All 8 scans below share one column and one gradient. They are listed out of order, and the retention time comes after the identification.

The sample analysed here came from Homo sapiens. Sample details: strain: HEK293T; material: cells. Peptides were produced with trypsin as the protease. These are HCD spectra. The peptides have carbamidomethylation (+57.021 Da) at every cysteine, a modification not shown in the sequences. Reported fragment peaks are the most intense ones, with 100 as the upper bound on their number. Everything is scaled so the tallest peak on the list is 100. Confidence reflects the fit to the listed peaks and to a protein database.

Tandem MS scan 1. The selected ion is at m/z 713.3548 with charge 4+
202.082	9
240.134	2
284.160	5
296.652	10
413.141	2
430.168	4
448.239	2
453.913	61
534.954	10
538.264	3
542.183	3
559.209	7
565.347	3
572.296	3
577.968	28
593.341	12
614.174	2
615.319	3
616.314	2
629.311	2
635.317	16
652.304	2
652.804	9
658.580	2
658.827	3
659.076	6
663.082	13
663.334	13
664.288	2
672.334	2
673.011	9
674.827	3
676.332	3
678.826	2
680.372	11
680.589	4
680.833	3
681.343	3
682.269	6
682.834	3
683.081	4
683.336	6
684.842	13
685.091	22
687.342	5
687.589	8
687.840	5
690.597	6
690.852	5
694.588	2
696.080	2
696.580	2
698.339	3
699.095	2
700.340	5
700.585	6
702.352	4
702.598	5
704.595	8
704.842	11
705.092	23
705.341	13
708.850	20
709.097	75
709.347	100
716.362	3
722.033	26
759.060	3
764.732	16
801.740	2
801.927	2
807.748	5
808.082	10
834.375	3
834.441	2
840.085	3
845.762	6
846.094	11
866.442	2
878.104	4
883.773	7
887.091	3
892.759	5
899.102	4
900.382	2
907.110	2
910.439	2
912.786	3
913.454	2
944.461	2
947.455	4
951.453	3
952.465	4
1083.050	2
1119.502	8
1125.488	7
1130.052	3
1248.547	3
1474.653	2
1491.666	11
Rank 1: NSNNEKFIGDEKDKRPGSLETCRR
P(correct): 99%
Not ruled out: n/a
Peak identities:
* 296.652 = y4^2
* 538.264 = y9^2
* 616.314 = y10^2
* 680.372 = y11^2
* 453.913 = y11^3
* 801.927 = y13^2
* 534.954 = y13^3
* 866.442 = y14^2
* 577.968 = y14^3
* 952.465 = y16^2
* 635.317 = y16^3
* 673.011 = y17^3
* 722.033 = y18^3
* 764.732 = y19^3
* 807.748 = y20^3
* 845.762 = y21^3
* 883.773 = y22^3
* 663.082 = y22^4
* 912.786 = y23^3
* 684.842 = y23^4
* 202.082 = b2
* 430.168 = b4
* 559.209 = b5
* 834.375 = b7
* 947.455 = b8
* 1119.502 = b10
* 1248.547 = b11
* 1491.666 = b13
* 1130.052 = b20^2
* 892.759 = b23^3
* 413.141 = b4-NH3
* 542.183 = b5-NH3
* 1474.653 = b13-NH3
* 708.850 = parent-H2O^4
* 709.097 = parent-NH3^4
* 663.334 = y22^4+i
* 685.091 = y23^4+i
* 709.347 = parent-NH3^4+i
* 808.082 = y20^3+i
* 846.094 = y21^3+i
Elution time: 17.1 minutes

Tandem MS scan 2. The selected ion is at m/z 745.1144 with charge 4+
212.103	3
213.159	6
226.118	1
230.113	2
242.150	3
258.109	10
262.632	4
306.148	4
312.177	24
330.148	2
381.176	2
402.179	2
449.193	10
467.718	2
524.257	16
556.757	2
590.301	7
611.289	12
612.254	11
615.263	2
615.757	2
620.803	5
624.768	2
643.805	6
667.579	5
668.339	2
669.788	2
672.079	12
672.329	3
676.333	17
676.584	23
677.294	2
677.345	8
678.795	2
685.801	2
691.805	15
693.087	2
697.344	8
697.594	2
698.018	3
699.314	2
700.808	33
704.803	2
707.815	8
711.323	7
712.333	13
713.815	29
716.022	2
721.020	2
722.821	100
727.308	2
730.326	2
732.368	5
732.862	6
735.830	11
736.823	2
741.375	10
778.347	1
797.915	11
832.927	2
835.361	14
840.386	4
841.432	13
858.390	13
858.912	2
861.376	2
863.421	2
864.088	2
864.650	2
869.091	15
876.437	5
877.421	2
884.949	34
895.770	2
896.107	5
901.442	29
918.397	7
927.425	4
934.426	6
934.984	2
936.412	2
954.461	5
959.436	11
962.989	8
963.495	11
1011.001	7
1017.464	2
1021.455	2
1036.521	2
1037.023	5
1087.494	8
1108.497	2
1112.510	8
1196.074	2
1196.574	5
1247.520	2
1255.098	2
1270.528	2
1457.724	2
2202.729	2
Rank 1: SSTPPGESYFGVSSLQLKGQSQTSPDHR
P(correct): 99%
Not ruled out: n/a
Peak identities:
* 312.177 = y2
* 524.257 = y4
* 262.632 = y4^2
* 611.289 = y5
* 306.148 = y5^2
* 712.333 = y6
* 840.386 = y7
* 927.425 = y8
* 1112.510 = y10
* 556.757 = y10^2
* 620.803 = y11^2
* 677.345 = y12^2
* 741.375 = y13^2
* 797.915 = y14^2
* 841.432 = y15^2
* 884.949 = y16^2
* 590.301 = y16^3
* 962.989 = y18^2
* 1036.521 = y19^2
* 869.091 = y24^3
* 901.442 = y25^3
* 676.333 = y25^4
* 668.339 = y12-H2O^2
* 732.368 = y13-H2O^2
* 732.862 = y13-NH3^2
* 832.927 = y15-NH3^2
* 876.437 = y16-NH3^2
* 258.109 = b3-H2O
* 381.176 = internal PPGE
* 676.584 = y25^4+i
* 963.495 = y18^2+i
Elution time: 27.9 minutes

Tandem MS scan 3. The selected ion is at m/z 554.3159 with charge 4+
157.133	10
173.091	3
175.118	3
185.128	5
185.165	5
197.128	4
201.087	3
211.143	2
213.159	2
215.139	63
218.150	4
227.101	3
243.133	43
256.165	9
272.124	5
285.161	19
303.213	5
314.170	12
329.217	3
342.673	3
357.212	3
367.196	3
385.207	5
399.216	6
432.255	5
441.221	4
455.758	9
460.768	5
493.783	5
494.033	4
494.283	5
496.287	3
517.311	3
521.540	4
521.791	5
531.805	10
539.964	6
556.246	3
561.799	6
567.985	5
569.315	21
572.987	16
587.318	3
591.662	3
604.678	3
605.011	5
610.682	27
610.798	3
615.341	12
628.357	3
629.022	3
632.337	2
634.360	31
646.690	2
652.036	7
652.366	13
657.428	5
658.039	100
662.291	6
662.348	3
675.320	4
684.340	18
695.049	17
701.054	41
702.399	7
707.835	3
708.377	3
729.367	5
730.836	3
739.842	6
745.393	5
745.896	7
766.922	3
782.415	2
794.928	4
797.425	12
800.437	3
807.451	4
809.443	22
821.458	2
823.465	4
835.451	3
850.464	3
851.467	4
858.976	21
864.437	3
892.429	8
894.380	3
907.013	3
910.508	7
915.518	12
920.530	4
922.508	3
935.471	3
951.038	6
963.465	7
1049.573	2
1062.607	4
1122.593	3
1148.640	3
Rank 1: LEAALVKRPNPDILDHERK
P(correct): 99%
Not ruled out: n/a
Peak identities:
* 303.213 = y2
* 432.255 = y3
* 569.315 = y4
* 285.161 = y4^2
* 684.340 = y5
* 342.673 = y5^2
* 797.425 = y6
* 399.216 = y6^2
* 910.508 = y7
* 455.758 = y7^2
* 1122.593 = y9
* 561.799 = y9^2
* 745.393 = y12^2
* 809.443 = y13^2
* 539.964 = y13^3
* 858.976 = y14^2
* 572.987 = y14^3
* 915.518 = y15^2
* 610.682 = y15^3
* 951.038 = y16^2
* 634.360 = y16^3
* 658.039 = y17^3
* 493.783 = y17^4
* 701.054 = y18^3
* 243.133 = b2
* 314.170 = b3
* 385.207 = b4
* 823.465 = b15^2
* 800.437 = y13-H2O^2
* 850.464 = y14-NH3^2
* 907.013 = y15-NH3^2
* 367.196 = b4-H2O
* 215.139 = a2
* 357.212 = a4
* 157.133 = internal AL-CO
* 173.091 = internal EA-CO
* 185.128 = internal AL
* 185.165 = internal LV-CO
* 201.087 = internal EA
* 213.159 = internal LV
* 256.165 = internal AAL
* 272.124 = internal EAA
* 494.033 = y17^4+i
* 494.283 = y17^4+2i
* 745.896 = y12^2+i
Elution time: 23.6 minutes

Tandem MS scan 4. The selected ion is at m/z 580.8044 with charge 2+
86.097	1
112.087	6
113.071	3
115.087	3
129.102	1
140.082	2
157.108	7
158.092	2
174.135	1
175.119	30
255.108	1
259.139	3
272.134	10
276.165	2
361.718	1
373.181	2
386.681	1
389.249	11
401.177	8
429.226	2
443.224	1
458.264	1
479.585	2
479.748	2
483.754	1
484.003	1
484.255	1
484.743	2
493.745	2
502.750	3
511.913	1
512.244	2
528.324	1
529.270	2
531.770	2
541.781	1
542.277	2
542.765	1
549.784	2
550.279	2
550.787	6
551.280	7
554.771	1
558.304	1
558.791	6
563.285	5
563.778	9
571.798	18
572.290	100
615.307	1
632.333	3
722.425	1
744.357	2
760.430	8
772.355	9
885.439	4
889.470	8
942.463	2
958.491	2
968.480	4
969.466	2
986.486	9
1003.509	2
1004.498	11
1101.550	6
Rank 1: RDEKNELTR
P(correct): 99%
Not ruled out: n/a
Peak identities:
* 175.119 = y1
* 276.165 = y2
* 389.249 = y3
* 632.333 = y5
* 760.430 = y6
* 889.470 = y7
* 1004.498 = y8
* 502.750 = y8^2
* 272.134 = b2
* 401.177 = b3
* 529.270 = b4
* 772.355 = b6
* 386.681 = b6^2
* 885.439 = b7
* 443.224 = b7^2
* 986.486 = b8
* 493.745 = b8^2
* 157.108 = y1-H2O
* 158.092 = y1-NH3
* 259.139 = y2-NH3
* 615.307 = y5-NH3
* 255.108 = b2-NH3
* 512.244 = b4-NH3
* 968.480 = b8-H2O
* 969.466 = b8-NH3
* 484.743 = b8-H2O^2
* 373.181 = a3
* 744.357 = a6
* 958.491 = a8
* 571.798 = parent-H2O^2
* 572.290 = parent-NH3^2
* 86.097 = immonium L/I
* 112.087 = immonium R-NH3
Elution time: 12.9 minutes

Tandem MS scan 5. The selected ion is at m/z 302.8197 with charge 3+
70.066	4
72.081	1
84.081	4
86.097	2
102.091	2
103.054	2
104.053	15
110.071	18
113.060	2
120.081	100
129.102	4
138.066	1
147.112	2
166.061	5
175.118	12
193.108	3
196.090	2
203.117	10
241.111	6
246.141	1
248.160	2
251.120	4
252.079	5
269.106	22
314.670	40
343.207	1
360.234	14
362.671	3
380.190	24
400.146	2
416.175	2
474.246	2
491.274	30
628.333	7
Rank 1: FMHMGKR
P(correct): 99%
Not ruled out: n/a
Peak identities:
* 175.118 = y1
* 360.234 = y3
* 491.274 = y4
* 246.141 = y4^2
* 628.333 = y5
* 314.670 = y5^2
* 380.190 = y6^2
* 416.175 = b3
* 343.207 = y3-NH3
* 474.246 = y4-NH3
* 251.120 = a2
* 241.111 = internal MH-CO
* 269.106 = internal MH
* 400.146 = internal MHM
* 84.081 = immonium K-NH3
* 104.053 = immonium M
* 110.071 = immonium H
* 120.081 = immonium F
Elution time: 15.8 minutes

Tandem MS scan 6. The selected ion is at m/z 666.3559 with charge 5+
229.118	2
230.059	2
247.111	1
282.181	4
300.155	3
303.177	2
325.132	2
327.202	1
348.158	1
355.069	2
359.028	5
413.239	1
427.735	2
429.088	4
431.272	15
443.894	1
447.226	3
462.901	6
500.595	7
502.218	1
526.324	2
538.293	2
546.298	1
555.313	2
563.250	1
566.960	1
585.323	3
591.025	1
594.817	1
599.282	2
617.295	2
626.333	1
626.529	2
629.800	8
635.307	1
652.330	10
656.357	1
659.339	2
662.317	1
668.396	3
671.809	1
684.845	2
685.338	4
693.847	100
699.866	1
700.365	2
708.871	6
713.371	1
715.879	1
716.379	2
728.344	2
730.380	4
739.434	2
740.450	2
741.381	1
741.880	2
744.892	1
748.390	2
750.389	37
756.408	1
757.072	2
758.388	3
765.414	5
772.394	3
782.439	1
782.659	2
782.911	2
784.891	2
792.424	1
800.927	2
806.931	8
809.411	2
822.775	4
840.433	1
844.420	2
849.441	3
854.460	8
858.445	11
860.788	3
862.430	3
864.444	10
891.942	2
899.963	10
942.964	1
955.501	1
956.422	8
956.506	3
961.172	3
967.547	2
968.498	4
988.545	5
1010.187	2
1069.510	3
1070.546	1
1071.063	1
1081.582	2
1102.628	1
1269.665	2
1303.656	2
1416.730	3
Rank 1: VTVM[+15.9949]STINPTKDLLADLIGCQRLPEDQRK
P(correct): 99%
Not ruled out: n/a
Peak identities:
* 431.272 = y3
* 546.298 = y4
* 772.394 = y6
* 585.323 = y9^2
* 443.894 = y10^3
* 693.847 = y11^2
* 462.901 = y11^3
* 750.389 = y12^2
* 500.595 = y12^3
* 806.931 = y13^2
* 538.293 = y13^3
* 864.444 = y14^2
* 899.963 = y15^2
* 956.506 = y16^2
* 822.775 = y21^3
* 860.788 = y22^3
* 961.172 = y25^3
* 1010.187 = y26^3
* 626.333 = y27^5
* 447.226 = b4
* 635.307 = b6
* 748.390 = b7
* 862.430 = b8
* 594.817 = b11^2
* 1303.656 = b12
* 652.330 = b12^2
* 1416.730 = b13
* 708.871 = b13^2
* 765.414 = b14^2
* 800.927 = b15^2
* 858.445 = b16^2
* 684.845 = y11-H2O^2
* 685.338 = y11-NH3^2
* 741.381 = y12-H2O^2
* 741.880 = y12-NH3^2
* 282.181 = b3-H2O
* 617.295 = b6-H2O
* 730.380 = b7-H2O
* 844.420 = b8-H2O
* 699.866 = b13-H2O^2
* 700.365 = b13-NH3^2
* 756.408 = b14-H2O^2
* 792.424 = b15-NH3^2
* 849.441 = b16-H2O^2
* 1269.665 = b23-H2O^2
* 229.118 = internal DL
* 247.111 = internal VM[+15.9949]
* 300.155 = internal LAD
* 327.202 = internal PTK
* 348.158 = internal TVM[+15.9949]
* 413.239 = internal DLLA
* 502.218 = internal GCQR
* 555.313 = internal PTKDL
* 668.396 = internal PTKDLL
* 626.529 = y27^5+i
Elution time: 36.3 minutes

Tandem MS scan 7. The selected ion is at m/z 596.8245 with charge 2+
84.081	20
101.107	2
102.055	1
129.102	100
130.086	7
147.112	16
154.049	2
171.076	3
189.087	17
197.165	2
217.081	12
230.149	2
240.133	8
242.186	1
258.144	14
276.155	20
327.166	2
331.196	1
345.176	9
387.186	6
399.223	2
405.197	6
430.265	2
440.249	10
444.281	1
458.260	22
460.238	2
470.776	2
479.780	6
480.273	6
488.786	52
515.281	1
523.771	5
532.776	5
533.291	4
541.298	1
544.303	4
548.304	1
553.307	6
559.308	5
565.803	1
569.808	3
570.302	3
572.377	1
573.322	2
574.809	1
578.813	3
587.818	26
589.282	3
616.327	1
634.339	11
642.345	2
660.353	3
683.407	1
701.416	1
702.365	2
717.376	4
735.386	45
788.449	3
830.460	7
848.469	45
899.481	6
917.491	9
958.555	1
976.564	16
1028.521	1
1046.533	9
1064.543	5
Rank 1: SEKLTTKEEK
P(correct): 99%
Not ruled out: n/a
Peak identities:
* 147.112 = y1
* 276.155 = y2
* 405.197 = y3
* 533.291 = y4
* 634.339 = y5
* 735.386 = y6
* 848.469 = y7
* 976.564 = y8
* 488.786 = y8^2
* 553.307 = y9^2
* 217.081 = b2
* 345.176 = b3
* 458.260 = b4
* 559.308 = b5
* 660.353 = b6
* 788.449 = b7
* 917.491 = b8
* 1046.533 = b9
* 523.771 = b9^2
* 129.102 = y1-H2O
* 130.086 = y1-NH3
* 258.144 = y2-H2O
* 387.186 = y3-H2O
* 515.281 = y4-H2O
* 616.327 = y5-H2O
* 717.376 = y6-H2O
* 830.460 = y7-H2O
* 958.555 = y8-H2O
* 479.780 = y8-H2O^2
* 480.273 = y8-NH3^2
* 544.303 = y9-H2O^2
* 327.166 = b3-H2O
* 440.249 = b4-H2O
* 541.298 = b5-H2O
* 642.345 = b6-H2O
* 899.481 = b8-H2O
* 1028.521 = b9-H2O
* 189.087 = a2
* 430.265 = a4
* 587.818 = parent-H2O^2
* 230.149 = internal TK
* 242.186 = internal KL
* 331.196 = internal TTK
* 444.281 = internal KLTT
* 460.238 = internal TTKE
* 84.081 = immonium K-NH3
* 101.107 = immonium K
* 102.055 = immonium E
Elution time: 12.5 minutes

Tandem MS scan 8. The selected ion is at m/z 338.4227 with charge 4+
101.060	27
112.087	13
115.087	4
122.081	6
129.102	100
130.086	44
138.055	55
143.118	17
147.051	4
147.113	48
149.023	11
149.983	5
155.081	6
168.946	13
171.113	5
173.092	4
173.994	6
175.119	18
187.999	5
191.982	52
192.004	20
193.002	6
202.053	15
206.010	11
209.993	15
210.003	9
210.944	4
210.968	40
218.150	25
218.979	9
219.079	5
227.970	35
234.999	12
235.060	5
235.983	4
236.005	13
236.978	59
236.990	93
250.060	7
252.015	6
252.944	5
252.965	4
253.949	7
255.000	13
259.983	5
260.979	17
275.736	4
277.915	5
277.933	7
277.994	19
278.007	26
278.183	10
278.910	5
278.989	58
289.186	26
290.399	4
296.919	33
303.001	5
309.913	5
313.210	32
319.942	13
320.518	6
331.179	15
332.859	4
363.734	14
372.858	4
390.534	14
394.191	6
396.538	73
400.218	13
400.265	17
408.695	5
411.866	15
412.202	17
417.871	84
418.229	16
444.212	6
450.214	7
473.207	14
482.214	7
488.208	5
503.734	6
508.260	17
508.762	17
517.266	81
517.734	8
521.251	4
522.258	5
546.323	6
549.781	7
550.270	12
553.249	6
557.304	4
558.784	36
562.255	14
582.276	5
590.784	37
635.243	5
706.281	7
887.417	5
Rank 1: VAM[+15.9949]SREDKEAAK
P(correct): 99%
Not ruled out: n/a
Peak identities:
* 147.113 = y1
* 218.150 = y2
* 289.186 = y3
* 418.229 = y4
* 546.323 = y5
* 331.179 = y6^2
* 517.266 = y9^2
* 590.784 = y10^2
* 394.191 = y10^3
* 417.871 = y11^3
* 171.113 = b2
* 129.102 = y1-H2O
* 130.086 = y1-NH3
* 400.218 = y4-H2O
* 508.260 = y9-H2O^2
* 558.784 = y10-CH4SO^2
* 582.276 = y10-NH3^2
* 143.118 = a2
* 488.208 = internal SRED
* 112.087 = immonium R-NH3
* 508.762 = y9-H2O^2+i
Elution time: 11.7 minutes